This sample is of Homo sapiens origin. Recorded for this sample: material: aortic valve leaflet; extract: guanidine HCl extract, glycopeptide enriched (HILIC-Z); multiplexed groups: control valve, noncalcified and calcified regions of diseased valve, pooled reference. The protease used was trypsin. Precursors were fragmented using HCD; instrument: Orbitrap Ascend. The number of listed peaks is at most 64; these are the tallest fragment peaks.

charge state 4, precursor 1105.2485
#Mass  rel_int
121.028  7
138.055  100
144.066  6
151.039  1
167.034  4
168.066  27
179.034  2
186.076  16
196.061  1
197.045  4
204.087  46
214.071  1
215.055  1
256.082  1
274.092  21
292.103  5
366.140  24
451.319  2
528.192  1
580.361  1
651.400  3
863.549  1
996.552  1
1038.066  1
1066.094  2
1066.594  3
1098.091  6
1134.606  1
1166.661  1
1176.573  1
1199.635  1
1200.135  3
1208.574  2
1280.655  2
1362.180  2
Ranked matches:
1) [TMTpro]-NM[Oxidation]TLFSDLVAEK[TMTpro] carrying about 2426 Da of N-glycan of unsettled composition - good
Neutral mass: 4416.965 Da
Interpreted peaks:
ox HexNAc fragment 138.055
ox HexNAc fragment 144.066
ox HexNAc-2H2O 168.066
ox HexNAc-H2O 186.076
ox HexNAc 204.087
ox HexHexNAc 366.140
y1 451.319
ox Hex2HexNAc 528.192
y2 580.361
y3 651.400
y5 863.549
Y0(2+) 996.552
Y1(2+) 1098.091
Y2(2+) 1199.635
Y2(2+) 13C 1200.135
Y3(2+) 1280.655